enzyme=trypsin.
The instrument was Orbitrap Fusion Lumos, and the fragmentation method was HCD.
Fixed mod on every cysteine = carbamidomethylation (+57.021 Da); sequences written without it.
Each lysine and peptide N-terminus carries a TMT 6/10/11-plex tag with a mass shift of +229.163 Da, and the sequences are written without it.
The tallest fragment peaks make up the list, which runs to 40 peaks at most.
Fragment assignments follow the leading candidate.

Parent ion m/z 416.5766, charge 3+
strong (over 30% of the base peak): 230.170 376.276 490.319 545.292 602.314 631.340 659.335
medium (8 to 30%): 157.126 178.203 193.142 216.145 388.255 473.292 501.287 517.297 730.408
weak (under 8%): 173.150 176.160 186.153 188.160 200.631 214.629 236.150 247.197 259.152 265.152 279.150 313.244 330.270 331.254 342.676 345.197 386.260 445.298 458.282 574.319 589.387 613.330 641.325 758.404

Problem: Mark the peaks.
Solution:
| m/z | ion |
|---|---|
| 230.170 | intact tag |
| 376.276 | y1 |
| 388.255 | a1 |
| 473.292 | y2-NH3 |
| 490.319 | y2 |
| 517.297 | a2 |
| 545.292 | b2 |
| 574.319 | a3 |
| 589.387 | y3 |
| 602.314 | b3 |
| 631.340 | a4 |
| 641.325 | b4-H2O |
| 659.335 | b4 |
| 730.408 | a5 |
| 758.404 | b5 |

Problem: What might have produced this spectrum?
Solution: WEGGVNK (very strong)